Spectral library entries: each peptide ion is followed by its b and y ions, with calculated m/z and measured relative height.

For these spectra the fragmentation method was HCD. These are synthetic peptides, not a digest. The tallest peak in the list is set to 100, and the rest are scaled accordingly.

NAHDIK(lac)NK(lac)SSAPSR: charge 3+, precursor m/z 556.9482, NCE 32
(162.077 : 2) b3^2
(175.119 : 37) y1
(180.106 : 7) y3^2
(186.087 : 20) b2
(259.140 : 8) y5^2
(323.146 : 13) b3
(359.204 : 54) y3
(402.714 : 4) y7^2
(430.241 : 18) y4
(438.173 : 18) b4
(517.273 : 25) y5
(533.270 : 26) b8^2
(551.257 : 34) b5
(576.786 : 4) b9^2
(604.305 : 100) y6
(616.336 : 4) y10^2
(620.302 : 6) b10^2
(742.379 : 2) y12^2
(751.373 : 25) b6
(804.421 : 13) y7
(865.416 : 16) b7
(918.464 : 3) y8
(1152.564 : 2) b9

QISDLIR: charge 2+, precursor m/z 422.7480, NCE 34
(175.119 : 41) y1
(242.150 : 10) b2
(288.203 : 100) y2
(302.177 : 2) y5^2
(329.182 : 2) b3
(401.287 : 3) y3
(444.209 : 2) b4
(557.293 : 2) b5
(603.346 : 63) y5

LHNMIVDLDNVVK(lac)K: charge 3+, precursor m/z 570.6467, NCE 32
(147.113 : 35) y1
(248.620 : 4) b4^2
(251.150 : 47) b2
(305.163 : 7) b5^2
(347.229 : 76) y2
(354.697 : 1) b6^2
(365.193 : 34) b3
(387.721 : 1) y6^2
(412.210 : 9) b7^2
(444.263 : 4) y7^2
(446.297 : 100) y3
(468.752 : 2) b8^2
(496.234 : 63) b4
(526.266 : 1) b9^2
(545.366 : 28) y4
(551.311 : 1) y9^2
(609.318 : 71) b5
(632.821 : 2) b11^2
(682.356 : 1) b12^2
(708.386 : 21) b6
(774.436 : 45) y6
(782.414 : 1) b13^2
(798.924 : 5) y13^2
(823.413 : 53) b7
(887.520 : 14) y7
(936.497 : 4) b8
(1002.547 : 15) y8
(1051.524 : 8) b9
(1101.615 : 3) y9
(1165.567 : 6) b10
(1264.635 : 1) b11
(1363.704 : 2) b12

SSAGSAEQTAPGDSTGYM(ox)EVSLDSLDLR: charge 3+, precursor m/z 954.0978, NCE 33
(175.119 : 42) y1
(288.203 : 75) y2
(403.230 : 11) y3
(603.346 : 30) y5
(718.373 : 36) y6
(831.457 : 20) y7
(890.385 : 17) b10
(918.489 : 100) y8
(985.954 : 15) y18^2
(1017.557 : 34) y9
(1146.600 : 23) y10

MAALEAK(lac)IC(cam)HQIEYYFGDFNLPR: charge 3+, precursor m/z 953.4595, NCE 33
(175.119 : 25) y1
(203.085 : 71) b2
(272.172 : 45) y2
(274.122 : 100) b3
(385.256 : 9) y3
(387.206 : 12) b4
(516.249 : 12) b5
(646.367 : 66) y5
(761.394 : 14) y6
(787.402 : 11) b7
(818.416 : 78) y7
(899.931 : 8) y14^2
(965.484 : 87) y8
(1128.547 : 61) y9
(1291.611 : 47) y10
(1420.653 : 43) y11
(1533.737 : 28) y12
(1661.796 : 9) y13
(1798.855 : 7) y14

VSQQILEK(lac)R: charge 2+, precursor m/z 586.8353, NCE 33
(175.119 : 23) y1
(187.108 : 11) b2
(309.184 : 3) y4^2
(315.166 : 6) b3
(365.727 : 2) y5^2
(375.235 : 38) y2
(443.225 : 11) b4
(493.785 : 2) y7^2
(504.278 : 38) y3
(556.309 : 4) b5
(617.362 : 100) y4
(730.446 : 74) y5
(858.504 : 75) y6
(986.563 : 18) y7
(1073.595 : 25) y8

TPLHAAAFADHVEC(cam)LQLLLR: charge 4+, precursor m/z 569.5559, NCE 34
(175.119 : 51) y1
(199.108 : 9) b2
(201.147 : 5) y3^2
(288.203 : 30) y2
(296.166 : 7) b6^2
(312.192 : 3) b3
(401.287 : 61) y3
(449.251 : 17) b4
(498.251 : 6) b10^2
(514.371 : 100) y4
(520.288 : 9) b5
(566.780 : 34) b11^2
(591.325 : 7) b6
(616.315 : 10) b12^2
(642.430 : 46) y5
(662.362 : 11) b7
(680.836 : 34) b13^2
(760.851 : 20) b14^2
(809.430 : 6) b8
(817.393 : 5) b15^2
(880.468 : 5) b9
(995.495 : 14) b10
(1044.587 : 7) y8
(1132.553 : 4) b11

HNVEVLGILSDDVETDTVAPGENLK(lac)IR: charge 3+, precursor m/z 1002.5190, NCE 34
(175.119 : 15) y1
(252.109 : 9) b2
(288.203 : 5) y2
(351.178 : 7) b3
(431.743 : 2) b8^2
(480.220 : 11) b4
(488.285 : 2) b9^2
(488.319 : 6) y3
(499.785 : 19) y8^2
(535.304 : 6) y9^2
(579.289 : 13) b5
(601.403 : 3) y4
(692.373 : 18) b6
(715.446 : 7) y5
(749.394 : 14) b7
(844.489 : 5) y6
(862.478 : 35) b8
(901.510 : 12) y7
(975.562 : 15) b9
(998.563 : 100) y8
(1069.600 : 68) y9
(1168.668 : 9) y10
(1177.621 : 3) b11
(1269.716 : 5) y11
(1292.648 : 12) b12
(1384.743 : 4) y12
(1391.717 : 6) b13
(1485.791 : 3) y13
(1520.759 : 6) b14
(1614.833 : 3) y14